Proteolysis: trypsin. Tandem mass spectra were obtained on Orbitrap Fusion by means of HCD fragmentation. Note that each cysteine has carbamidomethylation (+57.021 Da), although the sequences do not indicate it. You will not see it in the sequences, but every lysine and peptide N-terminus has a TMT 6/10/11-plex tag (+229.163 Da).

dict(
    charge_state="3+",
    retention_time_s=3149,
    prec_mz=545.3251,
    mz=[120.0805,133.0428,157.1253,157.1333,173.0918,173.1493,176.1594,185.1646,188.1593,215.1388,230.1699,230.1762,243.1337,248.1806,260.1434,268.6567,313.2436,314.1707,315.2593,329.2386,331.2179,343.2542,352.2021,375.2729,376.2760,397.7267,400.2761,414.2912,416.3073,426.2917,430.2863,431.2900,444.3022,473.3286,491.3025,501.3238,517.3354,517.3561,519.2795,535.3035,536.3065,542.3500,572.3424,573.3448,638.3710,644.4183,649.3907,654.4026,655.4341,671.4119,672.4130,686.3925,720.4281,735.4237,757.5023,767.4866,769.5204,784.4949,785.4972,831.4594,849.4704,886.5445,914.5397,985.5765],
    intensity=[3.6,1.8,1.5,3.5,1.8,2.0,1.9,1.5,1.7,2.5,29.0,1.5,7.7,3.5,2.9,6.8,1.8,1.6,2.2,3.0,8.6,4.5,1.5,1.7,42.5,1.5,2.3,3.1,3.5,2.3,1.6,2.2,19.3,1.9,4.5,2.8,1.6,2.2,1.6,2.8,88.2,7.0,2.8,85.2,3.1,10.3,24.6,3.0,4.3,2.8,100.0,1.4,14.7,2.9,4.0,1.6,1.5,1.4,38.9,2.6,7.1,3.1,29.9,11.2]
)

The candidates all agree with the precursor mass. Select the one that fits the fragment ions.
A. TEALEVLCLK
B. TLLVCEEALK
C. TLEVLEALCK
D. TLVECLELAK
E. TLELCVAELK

Answer C: TLEVLEALCK. The matched b and y ions number 4 for A, 3 for B, 13 for C, 4 for D and 4 for E.

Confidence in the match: near certain
Assignments: {"672.41": "b4", "536.31": "y2", "573.34": "b3", "376.28": "y1", "785.50": "b5", "914.54": "b6", "230.17": "cleaved tag", "649.39": "y3", "444.30": "b2", "720.43": "y4", "985.58": "b7", "644.42": "a4", "331.22": "b1", "243.13": "int(LE)", "849.47": "y5", "268.66": "y2++", "757.50": "a5", "416.31": "a2", "886.54": "a6", "654.40": "b4-H2O", "260.14": "y2-NH3++", "831.46": "y5-H2O", "215.14": "int(LE-CO)", "426.29": "b2-H2O", "133.04": "imm C(cam)", "519.28": "y2-NH3", "767.49": "b5-H2O", "314.17": "int(LEA)", "352.20": "y4-NH3++"}